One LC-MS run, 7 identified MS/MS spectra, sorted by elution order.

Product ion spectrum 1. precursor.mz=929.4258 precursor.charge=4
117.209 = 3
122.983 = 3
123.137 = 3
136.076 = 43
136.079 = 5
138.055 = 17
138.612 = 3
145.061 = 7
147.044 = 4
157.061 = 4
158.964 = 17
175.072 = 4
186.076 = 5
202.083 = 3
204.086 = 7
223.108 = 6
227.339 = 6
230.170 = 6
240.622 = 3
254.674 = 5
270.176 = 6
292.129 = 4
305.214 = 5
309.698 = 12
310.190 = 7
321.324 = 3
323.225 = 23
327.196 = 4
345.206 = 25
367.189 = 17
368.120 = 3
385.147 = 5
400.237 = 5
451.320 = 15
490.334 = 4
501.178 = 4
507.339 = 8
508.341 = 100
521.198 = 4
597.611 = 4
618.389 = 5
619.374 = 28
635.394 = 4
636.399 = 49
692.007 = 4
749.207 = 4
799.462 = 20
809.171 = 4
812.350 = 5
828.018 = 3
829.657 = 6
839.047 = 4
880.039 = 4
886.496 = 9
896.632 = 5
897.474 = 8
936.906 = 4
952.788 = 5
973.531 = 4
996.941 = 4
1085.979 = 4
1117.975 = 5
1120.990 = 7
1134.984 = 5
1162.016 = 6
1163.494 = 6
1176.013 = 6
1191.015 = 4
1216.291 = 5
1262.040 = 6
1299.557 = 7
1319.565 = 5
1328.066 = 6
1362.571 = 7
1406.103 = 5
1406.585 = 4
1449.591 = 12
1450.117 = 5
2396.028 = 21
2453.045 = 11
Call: (+304.21)-SGGNSYGSSGSSYNTGSHGGYGAGSGGSSSYQGK(+304.21) - 0.90
Theoretical neutral mass: 3713.6711 Da
Mass error: +0.8 ppm
Species: Rattus norvegicus
Matched peaks: 136.076 imm Y, 145.061 GS internal, 157.061 SS-H2O internal, 175.072 SS internal, 202.083 NS internal, 254.674 y2++, 292.129 YQ internal, 305.214 tag ion, 310.190 y3-NH3++, 400.237 y4++, 451.320 y1, 490.334 y2-H2O, 508.341 y2, 618.389 y3-H2O, 619.374 y3-NH3, 636.399 y3, 799.462 y4, 886.496 y5, 973.531 y6, 1134.984 b21++, 1163.494 b22++, 1262.040 b25-H2O++, 1299.557 b26++, 1328.066 b27++, 1362.571 b28-H2O++, 1406.103 b29-H2O++, 1406.585 b29-NH3++

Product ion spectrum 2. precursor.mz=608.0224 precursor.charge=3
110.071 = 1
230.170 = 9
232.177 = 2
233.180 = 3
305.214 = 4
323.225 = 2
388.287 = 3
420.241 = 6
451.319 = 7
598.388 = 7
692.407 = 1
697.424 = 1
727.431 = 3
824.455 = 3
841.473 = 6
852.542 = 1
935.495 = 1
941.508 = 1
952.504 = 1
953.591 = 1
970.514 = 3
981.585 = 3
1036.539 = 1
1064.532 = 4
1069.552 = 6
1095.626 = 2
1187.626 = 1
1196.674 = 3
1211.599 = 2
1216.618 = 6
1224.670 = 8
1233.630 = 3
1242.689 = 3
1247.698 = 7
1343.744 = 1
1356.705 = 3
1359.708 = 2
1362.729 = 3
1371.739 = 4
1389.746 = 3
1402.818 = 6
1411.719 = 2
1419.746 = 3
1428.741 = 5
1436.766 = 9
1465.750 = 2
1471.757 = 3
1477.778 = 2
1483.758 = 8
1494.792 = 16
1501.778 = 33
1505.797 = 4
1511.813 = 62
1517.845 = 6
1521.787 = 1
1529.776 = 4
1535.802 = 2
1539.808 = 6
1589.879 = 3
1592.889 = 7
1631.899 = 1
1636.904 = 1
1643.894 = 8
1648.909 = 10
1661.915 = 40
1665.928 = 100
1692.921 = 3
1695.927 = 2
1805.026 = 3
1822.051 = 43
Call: (+304.21)-DK(+304.21)ENEFK(+304.21) - 0.90
Theoretical neutral mass: 1821.0454 Da
Mass error: -0.0 ppm
Species: Rattus norvegicus
Matched peaks: 305.214 tag ion, 420.241 b1, 451.319 y1, 598.388 y2, 727.431 y3, 841.473 y4, 852.542 b2, 952.504 y5-H2O, 953.591 a3, 970.514 y5, 981.585 b3, 1095.626 b4, 1196.674 a5, 1224.670 b5, 1343.744 a6, 1371.739 b6, 1402.818 y6, 1822.051 p

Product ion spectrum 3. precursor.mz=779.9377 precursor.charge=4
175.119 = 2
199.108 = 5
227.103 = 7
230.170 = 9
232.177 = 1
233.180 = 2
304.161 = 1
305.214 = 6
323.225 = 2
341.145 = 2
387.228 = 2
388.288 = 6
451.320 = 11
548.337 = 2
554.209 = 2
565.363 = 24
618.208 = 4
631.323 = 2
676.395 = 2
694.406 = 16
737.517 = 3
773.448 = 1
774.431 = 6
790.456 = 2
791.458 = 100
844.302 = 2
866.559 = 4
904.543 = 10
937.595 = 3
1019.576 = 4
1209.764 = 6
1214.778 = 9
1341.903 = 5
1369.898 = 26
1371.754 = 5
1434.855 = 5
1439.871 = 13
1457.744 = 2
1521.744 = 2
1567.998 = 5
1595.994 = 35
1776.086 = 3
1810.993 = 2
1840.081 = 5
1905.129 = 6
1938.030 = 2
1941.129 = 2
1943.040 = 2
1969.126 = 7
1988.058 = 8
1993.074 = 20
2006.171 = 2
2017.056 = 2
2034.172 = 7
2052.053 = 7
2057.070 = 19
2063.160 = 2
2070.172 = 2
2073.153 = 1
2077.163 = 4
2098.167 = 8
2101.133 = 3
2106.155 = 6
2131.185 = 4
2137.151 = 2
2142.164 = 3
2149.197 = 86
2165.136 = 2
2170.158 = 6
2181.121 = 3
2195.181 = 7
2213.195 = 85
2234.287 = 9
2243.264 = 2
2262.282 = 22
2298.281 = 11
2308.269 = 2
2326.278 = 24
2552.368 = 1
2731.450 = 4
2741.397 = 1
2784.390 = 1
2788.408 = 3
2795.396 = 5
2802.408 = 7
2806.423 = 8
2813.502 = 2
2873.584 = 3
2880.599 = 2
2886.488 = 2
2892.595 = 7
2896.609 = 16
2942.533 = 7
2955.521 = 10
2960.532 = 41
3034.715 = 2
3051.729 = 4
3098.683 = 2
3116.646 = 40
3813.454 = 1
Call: (+304.21)-K(+304.21)EAK(+304.21)PEPM(+15.99)EEDLPENK(+304.21) - 0.99
Theoretical neutral mass: 3115.7217 Da
Mass error: -0.0 ppm
Species: Rattus norvegicus
Matched peaks: 199.108 PE-CO internal, 227.103 PE internal, 305.214 tag ion, 341.145 PEN internal, 387.228 y4-H2O++, 451.320 y1, 548.337 y2-NH3, 565.363 y2, 618.208 PM(+15.99)EED internal, 676.395 y3-H2O, 694.406 y3, 737.517 b1, 773.448 y4-H2O, 774.431 y4-NH3, 791.458 y4, 866.559 b2, 904.543 y5, 937.595 b3, 1019.576 y6, 1341.903 a4, 1369.898 b4, 1457.744 y10-CH4SO, 1521.744 y10, 1567.998 a6, 1595.994 b6, 1776.086 b8-CH4SO, 1840.081 b8, 1905.129 b9-CH4SO, 1941.129 a9, 1969.126 b9, 2034.172 b10-CH4SO, 2070.172 a10, 2098.167 b10, 2149.197 b11-CH4SO, 2195.181 b11-H2O, 2213.195 b11, 2262.282 b12-CH4SO, 2298.281 a12, 2308.269 b12-H2O, 2326.278 b12, 2552.368 b14

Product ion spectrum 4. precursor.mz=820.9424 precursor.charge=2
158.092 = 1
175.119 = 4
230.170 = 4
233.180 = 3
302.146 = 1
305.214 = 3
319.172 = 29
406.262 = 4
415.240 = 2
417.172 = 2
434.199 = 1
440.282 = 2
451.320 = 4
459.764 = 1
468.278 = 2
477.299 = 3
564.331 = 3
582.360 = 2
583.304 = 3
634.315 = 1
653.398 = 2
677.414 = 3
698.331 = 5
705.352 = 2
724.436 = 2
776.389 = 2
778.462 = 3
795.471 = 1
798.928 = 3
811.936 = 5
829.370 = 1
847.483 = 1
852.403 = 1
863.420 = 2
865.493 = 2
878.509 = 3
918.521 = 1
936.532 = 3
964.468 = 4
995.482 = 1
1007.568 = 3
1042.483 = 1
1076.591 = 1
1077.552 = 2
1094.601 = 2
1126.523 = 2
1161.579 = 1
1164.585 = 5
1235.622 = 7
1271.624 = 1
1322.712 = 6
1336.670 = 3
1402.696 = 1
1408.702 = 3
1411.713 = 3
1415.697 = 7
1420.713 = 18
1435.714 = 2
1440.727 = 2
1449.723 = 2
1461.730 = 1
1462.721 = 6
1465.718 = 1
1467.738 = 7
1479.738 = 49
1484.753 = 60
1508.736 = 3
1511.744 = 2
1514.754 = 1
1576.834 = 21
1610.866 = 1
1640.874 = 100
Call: (+304.21)-TASLTSAASIDGSR - 0.99
Theoretical neutral mass: 1639.8702 Da
Mass error: +0.0 ppm
Species: Rattus norvegicus
Matched peaks: 158.092 y1-NH3, 175.119 y1, 302.146 y3-NH3, 305.214 tag ion, 319.172 y3, 406.262 b1, 417.172 y4-NH3, 434.199 y4, 477.299 b2, 564.331 b3, 634.315 y6, 677.414 b4, 705.352 y7, 776.389 y8, 778.462 b5, 811.936 p-H2O++, 847.483 b6-H2O, 863.420 y9, 865.493 b6, 918.521 b7-H2O, 936.532 b7, 964.468 y10, 1007.568 b8, 1076.591 b9-H2O, 1077.552 y11, 1094.601 b9, 1164.585 y12, 1235.622 y13, 1322.712 b11, 1640.874 p
Probably co-isolated: (+304.21)-YDDM(+15.99)AAAMK(+304.21), 2+, precursor 820.42. Ions: 451.320 y1, 582.360 y2, 583.304 b2, 653.398 y3, 698.331 b3, 724.436 y4, 795.471 y5

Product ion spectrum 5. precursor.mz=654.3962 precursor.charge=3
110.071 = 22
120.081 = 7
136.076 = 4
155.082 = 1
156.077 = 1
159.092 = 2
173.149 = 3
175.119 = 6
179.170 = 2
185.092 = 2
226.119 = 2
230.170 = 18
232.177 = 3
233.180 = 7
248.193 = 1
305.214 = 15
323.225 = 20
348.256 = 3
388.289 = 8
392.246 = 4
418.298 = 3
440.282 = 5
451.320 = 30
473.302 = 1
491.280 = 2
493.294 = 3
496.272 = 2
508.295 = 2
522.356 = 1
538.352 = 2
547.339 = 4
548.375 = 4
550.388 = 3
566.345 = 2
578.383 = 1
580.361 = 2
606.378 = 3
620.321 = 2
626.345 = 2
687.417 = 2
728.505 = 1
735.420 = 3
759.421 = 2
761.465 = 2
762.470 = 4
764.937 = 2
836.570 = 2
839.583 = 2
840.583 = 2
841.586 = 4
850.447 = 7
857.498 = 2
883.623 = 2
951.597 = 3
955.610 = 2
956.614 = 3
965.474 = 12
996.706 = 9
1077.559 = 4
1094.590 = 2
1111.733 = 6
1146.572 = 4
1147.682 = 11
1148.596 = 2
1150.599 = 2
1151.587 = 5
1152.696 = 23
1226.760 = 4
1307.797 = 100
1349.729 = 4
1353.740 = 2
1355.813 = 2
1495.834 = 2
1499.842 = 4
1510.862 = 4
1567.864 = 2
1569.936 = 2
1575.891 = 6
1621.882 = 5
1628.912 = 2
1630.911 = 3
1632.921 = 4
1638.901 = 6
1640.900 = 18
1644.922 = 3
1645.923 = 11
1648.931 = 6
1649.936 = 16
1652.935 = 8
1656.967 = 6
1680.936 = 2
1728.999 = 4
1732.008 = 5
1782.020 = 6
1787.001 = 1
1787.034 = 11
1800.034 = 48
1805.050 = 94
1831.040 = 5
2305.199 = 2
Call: (+304.21)-STIEDDLK(+304.21)K(+304.21) - 0.90
Theoretical neutral mass: 1960.1662 Da
Mass error: +0.3 ppm
Species: Rattus norvegicus
Matched peaks: 305.214 tag ion, 392.246 b1, 451.320 y1, 493.294 b2, 578.383 a3, 606.378 b3, 735.420 b4, 850.447 b5, 883.623 y2, 965.474 b6, 996.706 y3, 1111.733 y4, 1226.760 y5, 1355.813 y6, 1510.862 b8, 1569.936 y8

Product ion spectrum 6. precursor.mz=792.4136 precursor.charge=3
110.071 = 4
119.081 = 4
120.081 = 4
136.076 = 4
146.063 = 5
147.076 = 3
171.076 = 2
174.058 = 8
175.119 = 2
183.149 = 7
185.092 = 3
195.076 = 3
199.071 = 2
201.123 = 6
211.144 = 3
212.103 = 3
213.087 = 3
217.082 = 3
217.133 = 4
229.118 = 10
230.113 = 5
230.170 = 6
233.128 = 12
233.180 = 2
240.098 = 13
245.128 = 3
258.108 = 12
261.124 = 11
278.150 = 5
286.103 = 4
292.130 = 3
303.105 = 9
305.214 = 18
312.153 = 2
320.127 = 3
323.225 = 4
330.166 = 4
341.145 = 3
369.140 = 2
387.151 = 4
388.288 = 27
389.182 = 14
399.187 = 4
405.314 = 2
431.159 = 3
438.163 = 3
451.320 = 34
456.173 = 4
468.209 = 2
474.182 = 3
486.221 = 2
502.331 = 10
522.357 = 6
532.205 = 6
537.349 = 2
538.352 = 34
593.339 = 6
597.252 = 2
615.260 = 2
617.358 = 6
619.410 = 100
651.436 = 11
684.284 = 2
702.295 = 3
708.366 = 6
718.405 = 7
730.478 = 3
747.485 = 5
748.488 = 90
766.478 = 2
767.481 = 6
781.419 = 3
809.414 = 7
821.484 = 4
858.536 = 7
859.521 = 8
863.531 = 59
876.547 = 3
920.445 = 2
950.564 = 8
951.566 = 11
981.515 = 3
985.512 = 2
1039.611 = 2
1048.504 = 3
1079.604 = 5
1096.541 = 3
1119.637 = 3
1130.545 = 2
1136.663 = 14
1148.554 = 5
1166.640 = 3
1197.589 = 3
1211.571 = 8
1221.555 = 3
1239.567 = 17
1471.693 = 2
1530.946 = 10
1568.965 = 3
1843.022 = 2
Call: (+42.01)-MEQTDC(+57.02)K(+304.21)PYQPLSK(+304.21) - 0.99
Theoretical neutral mass: 2374.2158 Da
Mass error: +1.3 ppm
Species: Rattus norvegicus
Matched peaks: 136.076 imm Y, 146.063 a1, 174.058 b1, 305.214 tag ion, 389.182 PYQ internal, 431.159 b3, 451.320 y1, 474.182 EQTD internal, 532.205 b4, 538.352 y2, 651.436 y3, 708.366 DC(+57.02)K(+304.21) internal, 730.478 y4-H2O, 748.488 y4, 809.414 TDC(+57.02)K(+304.21) internal, 821.484 K(+304.21)PYQ internal, 858.536 y5-H2O, 859.521 y5-NH3, 876.547 y5, 1039.611 y6, 1119.637 y7-NH3, 1136.663 y7, 1211.571 a7, 1221.555 b7-H2O, 1239.567 b7, 1568.965 y8

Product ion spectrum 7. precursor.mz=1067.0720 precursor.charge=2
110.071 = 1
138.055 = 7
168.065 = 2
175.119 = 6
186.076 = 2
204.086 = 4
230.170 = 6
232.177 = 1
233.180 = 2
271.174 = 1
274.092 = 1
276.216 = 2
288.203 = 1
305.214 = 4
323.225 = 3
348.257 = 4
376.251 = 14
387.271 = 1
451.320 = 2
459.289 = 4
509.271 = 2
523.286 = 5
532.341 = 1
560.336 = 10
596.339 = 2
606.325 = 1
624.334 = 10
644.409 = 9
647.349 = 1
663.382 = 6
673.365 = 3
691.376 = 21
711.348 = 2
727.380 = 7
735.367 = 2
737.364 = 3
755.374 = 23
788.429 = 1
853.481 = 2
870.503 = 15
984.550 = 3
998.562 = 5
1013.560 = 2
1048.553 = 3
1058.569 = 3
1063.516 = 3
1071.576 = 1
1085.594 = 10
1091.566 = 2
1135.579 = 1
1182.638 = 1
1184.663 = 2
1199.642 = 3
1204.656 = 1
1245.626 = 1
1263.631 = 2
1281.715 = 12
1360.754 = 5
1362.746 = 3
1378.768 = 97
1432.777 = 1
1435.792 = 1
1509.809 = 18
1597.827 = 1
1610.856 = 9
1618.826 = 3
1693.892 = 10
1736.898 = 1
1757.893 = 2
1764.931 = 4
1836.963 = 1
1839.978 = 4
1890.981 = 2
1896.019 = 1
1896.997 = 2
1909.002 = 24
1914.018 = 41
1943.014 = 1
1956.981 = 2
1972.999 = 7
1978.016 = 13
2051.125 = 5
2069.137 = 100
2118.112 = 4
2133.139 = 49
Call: (+304.21)-AM(+15.99)TMPPVSQPEGSIVLR - 0.99
Theoretical neutral mass: 2132.1294 Da
Mass error: +0.0 ppm
Species: Rattus norvegicus
Matched peaks: 175.119 y1, 271.174 y2-NH3, 288.203 y2, 305.214 tag ion, 348.257 a1, 376.251 b1, 387.271 y3, 459.289 b2-CH4SO, 509.271 PPVSQ internal, 523.286 b2, 560.336 b3-CH4SO, 596.339 a3, 606.325 b3-H2O, 624.334 b3, 644.409 y6, 691.376 b4-CH4SO, 727.380 a4, 737.364 b4-H2O, 755.374 b4, 788.429 b5-CH4SO, 853.481 y8-NH3, 870.503 y8, 984.550 b7-CH4SO, 998.562 y9, 1048.553 b7, 1071.576 b8-CH4SO, 1085.594 y10, 1135.579 b8, 1184.663 y11, 1199.642 b9-CH4SO, 1245.626 b9-H2O, 1263.631 b9, 1281.715 y12, 1360.754 y13-H2O, 1378.768 y13, 1509.809 y14, 1610.856 y15, 1693.892 y16-CH4SO, 1757.893 y16, 2133.139 p

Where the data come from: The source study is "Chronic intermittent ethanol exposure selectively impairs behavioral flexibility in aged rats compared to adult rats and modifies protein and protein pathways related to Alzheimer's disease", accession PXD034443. The biological source of the sample is Rattus norvegicus. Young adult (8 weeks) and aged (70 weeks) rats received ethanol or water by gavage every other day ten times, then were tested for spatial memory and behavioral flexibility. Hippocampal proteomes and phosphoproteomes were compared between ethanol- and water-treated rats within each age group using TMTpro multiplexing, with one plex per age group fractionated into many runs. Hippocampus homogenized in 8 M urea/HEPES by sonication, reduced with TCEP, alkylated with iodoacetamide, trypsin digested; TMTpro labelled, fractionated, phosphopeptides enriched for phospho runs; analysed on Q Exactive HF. Conditions of this sample: material: hippocampus; time: young adult (8 weeks old at start); tmt mix: ethanol gavage and water gavage rats; fraction: 24. The digest was prepared with trypsin. Instrument: Q Exactive HF.